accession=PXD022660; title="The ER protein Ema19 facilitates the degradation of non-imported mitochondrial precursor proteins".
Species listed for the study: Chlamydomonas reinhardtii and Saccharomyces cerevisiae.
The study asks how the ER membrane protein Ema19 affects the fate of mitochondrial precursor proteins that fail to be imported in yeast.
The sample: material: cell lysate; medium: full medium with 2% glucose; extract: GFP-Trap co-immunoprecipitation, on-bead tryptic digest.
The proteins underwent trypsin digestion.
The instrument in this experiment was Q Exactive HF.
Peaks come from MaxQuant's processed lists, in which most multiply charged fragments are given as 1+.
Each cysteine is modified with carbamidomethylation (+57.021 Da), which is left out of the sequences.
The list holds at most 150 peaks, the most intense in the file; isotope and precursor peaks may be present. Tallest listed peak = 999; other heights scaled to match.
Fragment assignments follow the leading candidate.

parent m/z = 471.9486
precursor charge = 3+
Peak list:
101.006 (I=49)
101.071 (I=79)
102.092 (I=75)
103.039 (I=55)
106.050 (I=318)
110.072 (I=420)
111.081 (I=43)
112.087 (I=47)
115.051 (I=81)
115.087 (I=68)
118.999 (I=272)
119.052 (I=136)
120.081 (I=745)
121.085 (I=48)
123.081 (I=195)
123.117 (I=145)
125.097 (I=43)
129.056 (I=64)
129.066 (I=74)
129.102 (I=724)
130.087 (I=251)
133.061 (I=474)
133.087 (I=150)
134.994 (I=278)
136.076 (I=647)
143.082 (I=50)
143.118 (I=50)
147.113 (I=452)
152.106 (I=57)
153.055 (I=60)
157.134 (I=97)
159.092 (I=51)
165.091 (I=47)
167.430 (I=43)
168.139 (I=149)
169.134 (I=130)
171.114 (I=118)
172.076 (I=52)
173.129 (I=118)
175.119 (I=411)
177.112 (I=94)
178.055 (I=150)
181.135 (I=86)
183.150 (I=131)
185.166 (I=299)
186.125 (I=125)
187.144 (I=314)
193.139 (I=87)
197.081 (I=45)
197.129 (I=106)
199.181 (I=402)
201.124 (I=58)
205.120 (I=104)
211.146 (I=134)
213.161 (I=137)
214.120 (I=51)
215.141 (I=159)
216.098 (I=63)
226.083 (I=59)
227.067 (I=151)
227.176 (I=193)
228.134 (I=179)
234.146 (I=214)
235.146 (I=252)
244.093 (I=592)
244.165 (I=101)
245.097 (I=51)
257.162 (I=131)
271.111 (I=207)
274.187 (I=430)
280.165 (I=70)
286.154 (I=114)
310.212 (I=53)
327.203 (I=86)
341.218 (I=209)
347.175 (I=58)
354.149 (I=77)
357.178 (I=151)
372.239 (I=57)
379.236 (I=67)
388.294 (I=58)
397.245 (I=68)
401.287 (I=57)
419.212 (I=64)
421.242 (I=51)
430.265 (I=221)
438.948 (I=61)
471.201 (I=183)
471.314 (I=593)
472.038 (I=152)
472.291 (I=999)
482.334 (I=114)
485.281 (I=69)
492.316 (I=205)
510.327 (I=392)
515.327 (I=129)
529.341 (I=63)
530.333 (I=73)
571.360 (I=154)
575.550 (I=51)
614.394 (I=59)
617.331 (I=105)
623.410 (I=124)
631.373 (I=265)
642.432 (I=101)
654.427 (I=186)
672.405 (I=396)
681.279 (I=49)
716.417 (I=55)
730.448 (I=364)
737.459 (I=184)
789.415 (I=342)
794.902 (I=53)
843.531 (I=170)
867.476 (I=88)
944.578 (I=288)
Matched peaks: 129.102: y1-18 | 244.093: b2 | 147.113: y1 | 730.448: y6 | 944.578: y8 | 631.373: y5 | 130.087: y1-17 | 843.531: y7 | 227.067: b2-17 | 357.178: b3 | 101.071: imm. Q | 216.098: a2 | 226.083: b2-18 | 388.294: y3 | 245.097: b2 13C
Suggested sequence: DQLITLVNELKK, probability 99%
Modifications: none; Error: +0.1 ppm; Explained intensity: 19%; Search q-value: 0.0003; Protein match: AP-1-like transcription factor YAP1 (YAP1, P19880); Position in protein: 115-126; Taxon: Saccharomyces cerevisiae